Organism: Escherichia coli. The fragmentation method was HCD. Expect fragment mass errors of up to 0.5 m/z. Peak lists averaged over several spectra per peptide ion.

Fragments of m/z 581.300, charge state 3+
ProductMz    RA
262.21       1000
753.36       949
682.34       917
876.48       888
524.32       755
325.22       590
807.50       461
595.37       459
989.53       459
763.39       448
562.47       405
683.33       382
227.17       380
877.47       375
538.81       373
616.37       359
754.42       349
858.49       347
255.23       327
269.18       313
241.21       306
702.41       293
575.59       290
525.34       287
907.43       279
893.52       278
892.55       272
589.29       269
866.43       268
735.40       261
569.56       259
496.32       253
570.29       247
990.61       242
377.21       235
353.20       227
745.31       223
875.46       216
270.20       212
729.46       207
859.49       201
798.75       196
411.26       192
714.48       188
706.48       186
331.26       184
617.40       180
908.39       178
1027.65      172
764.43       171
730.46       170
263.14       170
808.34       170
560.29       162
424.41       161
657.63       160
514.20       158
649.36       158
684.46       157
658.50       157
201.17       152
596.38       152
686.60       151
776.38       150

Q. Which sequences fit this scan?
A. {"Q(pyro)AGIATHTLIASAFDSR": "99%"}

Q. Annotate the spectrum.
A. 262.21 [y2] | 353.20 [b4] | 377.21 [y3] | 524.32 [y4] | 575.59 [parent-H2O(3+)] | 595.37 [y5] | 596.38 [y5 13C] | 682.34 [y6] | 683.33 [y6 13C] | 735.40 [y7-H2O] | 753.36 [y7] | 754.42 [y7 13C] | 763.39 [b8] | 764.43 [b8 13C] | 866.43 [y8] | 876.48 [b9] | 877.47 [b9 13C] | 989.53 [b10] | 990.61 [b10 13C]

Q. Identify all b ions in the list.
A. b4, b8, b9 and b10.

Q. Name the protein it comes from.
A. Phosphoribosylglycinamide formyltransferase (purN, P08179), residues 48 to 64.

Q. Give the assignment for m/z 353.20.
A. m/z 353.20 represents b4, namely the first 4 residues (QAGI), charge 1+.